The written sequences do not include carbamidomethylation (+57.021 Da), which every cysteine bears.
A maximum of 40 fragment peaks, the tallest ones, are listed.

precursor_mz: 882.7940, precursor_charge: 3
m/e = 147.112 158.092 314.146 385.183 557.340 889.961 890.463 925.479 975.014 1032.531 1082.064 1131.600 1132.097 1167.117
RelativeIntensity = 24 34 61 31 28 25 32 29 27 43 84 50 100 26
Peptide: NAQAVVDVASWQRPVVFDFLQEK
Estimated probability: 0.90
Error: -0.0 ppm
Annotated peaks:
147.11,y1
158.09,a2
314.15,b3
385.18,b4
889.96,y14 2+
890.46,y14 2+ 13C
925.48,y15 2+
975.01,y16 2+
1032.53,y17 2+
1082.06,y18 2+
1131.60,y19 2+
1132.10,y19 2+ 13C
1167.12,y20 2+

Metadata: Metaproteomic analysis of biological traces recovered from historical garments to identify proteins from humans, microbes and other organisms. Thirteen textile samples were analysed. Proteins briefly run into SDS-PAGE, excised as a single band, trypsin-digested; peptides analysed by LC-MS/MS on an Orbitrap Astral. For digestion, trypsin was used. These spectra were measured on Orbitrap Astral.